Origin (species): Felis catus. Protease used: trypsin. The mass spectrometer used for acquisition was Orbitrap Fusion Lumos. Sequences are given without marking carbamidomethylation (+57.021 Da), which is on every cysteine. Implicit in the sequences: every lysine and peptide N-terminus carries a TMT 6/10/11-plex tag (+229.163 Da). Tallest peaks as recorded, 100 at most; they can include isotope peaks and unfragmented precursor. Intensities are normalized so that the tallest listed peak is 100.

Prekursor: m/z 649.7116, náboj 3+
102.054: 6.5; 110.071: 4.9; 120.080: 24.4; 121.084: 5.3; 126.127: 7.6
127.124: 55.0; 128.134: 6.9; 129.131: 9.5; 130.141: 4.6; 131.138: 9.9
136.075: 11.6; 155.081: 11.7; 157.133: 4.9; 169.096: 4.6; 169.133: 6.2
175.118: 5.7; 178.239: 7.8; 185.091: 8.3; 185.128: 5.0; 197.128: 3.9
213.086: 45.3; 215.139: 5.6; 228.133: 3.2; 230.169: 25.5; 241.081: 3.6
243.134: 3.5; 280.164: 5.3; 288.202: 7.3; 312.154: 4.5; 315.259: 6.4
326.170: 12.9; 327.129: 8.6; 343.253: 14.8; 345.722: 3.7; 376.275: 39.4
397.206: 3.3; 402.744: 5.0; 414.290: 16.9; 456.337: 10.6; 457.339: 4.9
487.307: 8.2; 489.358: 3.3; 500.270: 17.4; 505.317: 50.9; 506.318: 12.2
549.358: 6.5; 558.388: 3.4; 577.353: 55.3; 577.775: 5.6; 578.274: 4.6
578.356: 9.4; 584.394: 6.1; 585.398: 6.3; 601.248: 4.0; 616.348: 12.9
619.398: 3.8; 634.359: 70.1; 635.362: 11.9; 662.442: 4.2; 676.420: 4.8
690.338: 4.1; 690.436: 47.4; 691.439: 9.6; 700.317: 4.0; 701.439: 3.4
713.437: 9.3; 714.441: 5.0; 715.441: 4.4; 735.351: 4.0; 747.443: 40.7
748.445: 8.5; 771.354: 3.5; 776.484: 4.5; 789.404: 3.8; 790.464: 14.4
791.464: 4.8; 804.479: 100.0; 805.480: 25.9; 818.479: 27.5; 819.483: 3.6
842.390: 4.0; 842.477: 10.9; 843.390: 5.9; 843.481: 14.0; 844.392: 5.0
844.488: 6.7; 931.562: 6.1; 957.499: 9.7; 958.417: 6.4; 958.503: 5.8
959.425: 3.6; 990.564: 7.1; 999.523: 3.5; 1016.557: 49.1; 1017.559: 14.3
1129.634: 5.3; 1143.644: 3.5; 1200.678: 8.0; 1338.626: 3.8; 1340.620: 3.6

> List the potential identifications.
LAYINPDLALEEK - very strong

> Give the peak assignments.
- 102.054: immonium E
- 126.127: reporter
- 127.124: reporter
- 128.134: reporter
- 129.131: reporter
- 130.141: reporter
- 131.138: reporter
- 136.075: immonium Y
- 157.133: internal LA-CO
- 185.091: internal PD-CO
- 185.128: internal LA
- 213.086: internal PD
- 215.139: internal LE-CO
- 228.133: internal IN
- 230.169: whole tag
- 243.134: internal LE
- 315.259: a1
- 326.170: internal PDL
- 327.129: internal NPD
- 343.253: b1
- 376.275: y1
- 397.206: internal PDLA
- 414.290: b2
- 487.307: y2-H2O
- 505.317: y2
- 506.318: y2 isotope
- 549.358: a3
- 577.353: b3
- 578.356: b3 isotope
- 616.348: y3-H2O
- 634.359: y3
- 635.362: y3 isotope
- 662.442: a4
- 690.436: b4
- 691.439: b4 isotope
- 747.443: y4
- 748.445: y4 isotope
- 776.484: a5
- 804.479: b5
- 805.480: b5 isotope
- 818.479: y5
- 819.483: y5 isotope
- 931.562: y6
- 999.523: b7-NH3
- 1016.557: b7
- 1017.559: b7 isotope
- 1129.634: b8
- 1143.644: y8
- 1200.678: b9

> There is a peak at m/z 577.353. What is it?
m/z 577.353 is b3: the first 3 residues (LAY), charge 1+.

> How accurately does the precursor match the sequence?
The error is 0.0 ppm, given a calculated m/z of 649.7116.

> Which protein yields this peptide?
Stress-induced-phosphoprotein 1 (STIP1, A0ABI8AM07), residues 352 to 364.

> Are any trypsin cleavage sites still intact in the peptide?
Missed sites: 0.